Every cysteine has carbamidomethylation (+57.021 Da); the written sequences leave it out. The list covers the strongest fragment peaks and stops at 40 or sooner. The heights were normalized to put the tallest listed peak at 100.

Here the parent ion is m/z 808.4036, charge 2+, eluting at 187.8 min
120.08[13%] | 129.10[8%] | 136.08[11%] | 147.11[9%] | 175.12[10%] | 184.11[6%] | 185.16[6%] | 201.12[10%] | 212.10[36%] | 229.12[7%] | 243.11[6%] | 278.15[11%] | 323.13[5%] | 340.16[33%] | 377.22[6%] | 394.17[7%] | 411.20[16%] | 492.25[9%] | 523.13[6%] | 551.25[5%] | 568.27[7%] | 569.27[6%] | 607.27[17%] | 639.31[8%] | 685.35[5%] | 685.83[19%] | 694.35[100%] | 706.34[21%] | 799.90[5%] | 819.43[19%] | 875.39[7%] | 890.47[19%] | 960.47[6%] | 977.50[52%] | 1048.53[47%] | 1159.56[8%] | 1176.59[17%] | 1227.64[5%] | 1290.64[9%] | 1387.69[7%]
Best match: LDPNQASALVDDVMK [99%]
Modified residues: none; Chemical formula: C68H114N18O25S; Explained intensity: 88%; Bonds covered: 13 of 14; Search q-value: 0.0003; Residues the ladder does not order: L1-D2
Peak identities:
147.11  y1
278.15  y2
377.22  y3
492.25  y4
607.27  y5
706.34  y6
819.43  y7
890.47  y8
977.50  y9
1048.53  y10
1176.59  y11
1290.64  y12
1387.69  y13
694.35  y13++
229.12  b2
568.27  b5
639.31  b6
129.10  y1-H2O
960.47  y9-NH3
1159.56  y11-NH3
685.35  y13-H2O++
685.83  y13-NH3++
551.25  b5-NH3
201.12  a2
184.11  PN-CO internal
212.10  PN internal
243.11  NQ internal
340.16  PNQ internal
411.20  PNQA internal
569.27  PNQASA internal

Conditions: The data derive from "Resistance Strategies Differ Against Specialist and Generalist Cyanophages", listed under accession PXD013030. The sample: organism: Synechococcus; treatment: cyanophage infection. The proteins were cleaved with trypsin. Precursors were fragmented using HCD; instrument: Q Exactive.